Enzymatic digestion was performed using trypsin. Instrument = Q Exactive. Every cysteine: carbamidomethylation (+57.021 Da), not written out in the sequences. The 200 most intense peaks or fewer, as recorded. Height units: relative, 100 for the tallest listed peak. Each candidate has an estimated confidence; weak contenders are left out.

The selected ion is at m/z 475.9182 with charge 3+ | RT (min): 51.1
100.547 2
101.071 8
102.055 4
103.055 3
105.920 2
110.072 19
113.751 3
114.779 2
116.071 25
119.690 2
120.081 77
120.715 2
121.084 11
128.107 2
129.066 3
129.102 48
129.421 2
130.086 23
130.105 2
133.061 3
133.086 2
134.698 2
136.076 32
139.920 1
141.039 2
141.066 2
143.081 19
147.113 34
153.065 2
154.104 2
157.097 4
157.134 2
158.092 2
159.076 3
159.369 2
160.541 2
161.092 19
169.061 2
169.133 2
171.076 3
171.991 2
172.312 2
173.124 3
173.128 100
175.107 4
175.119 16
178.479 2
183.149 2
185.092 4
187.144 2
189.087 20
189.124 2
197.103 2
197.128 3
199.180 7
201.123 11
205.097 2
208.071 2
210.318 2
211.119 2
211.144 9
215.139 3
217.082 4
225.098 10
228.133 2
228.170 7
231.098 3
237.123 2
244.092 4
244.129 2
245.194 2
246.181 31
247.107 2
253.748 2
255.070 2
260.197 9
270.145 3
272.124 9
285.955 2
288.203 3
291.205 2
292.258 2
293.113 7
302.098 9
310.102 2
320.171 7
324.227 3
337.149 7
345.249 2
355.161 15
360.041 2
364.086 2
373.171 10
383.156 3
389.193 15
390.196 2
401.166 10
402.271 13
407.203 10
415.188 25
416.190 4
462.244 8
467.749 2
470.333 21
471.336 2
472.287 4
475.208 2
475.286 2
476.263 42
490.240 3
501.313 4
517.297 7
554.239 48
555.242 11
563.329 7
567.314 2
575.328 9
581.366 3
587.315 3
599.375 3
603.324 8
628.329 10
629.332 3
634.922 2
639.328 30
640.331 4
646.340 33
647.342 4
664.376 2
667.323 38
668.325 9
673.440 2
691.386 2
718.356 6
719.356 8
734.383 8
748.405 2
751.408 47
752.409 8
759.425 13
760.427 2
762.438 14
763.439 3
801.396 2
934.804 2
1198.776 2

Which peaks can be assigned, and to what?
E immonium 102.055
y1-H2O 129.102
y1-NH3 130.086
y1-H2O isotope 130.105
Y immonium 136.076
y1 147.113
y3^2 173.128
y2-H2O 228.170
y2 246.181
internal-DGV 272.124
internal-EDG 302.098
b2 320.171
y3 345.249
b3-H2O 389.193
b3-H2O isotope 390.196
internal-EDGV 401.166
y4 402.271
b3 407.203
b4-CH4SO 490.240
y5 517.297
b4 554.239
b4 isotope 555.242
b5-CH4SO 603.324
y6-H2O 628.329
y6-H2O isotope 629.332
a5 639.328
a5 isotope 640.331
y6 646.340
y6 isotope 647.342
b5 667.323
b5 isotope 668.325
y7 759.425
y7 isotope 760.427

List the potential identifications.
#1 RYSM(+15.99)LIEDGVVK, probability 99%

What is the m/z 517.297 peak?
m/z 517.297, ion y5, the last 5 residues (DGVVK), charge 1+.

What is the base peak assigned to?
It is y3^2 at m/z 173.128: the last 3 residues (VVK), charge 2+.

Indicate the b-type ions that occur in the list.
b2, b3, b4 and b5.

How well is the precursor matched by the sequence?
Calculated m/z 475.9184 implies an error of -0.4 ppm.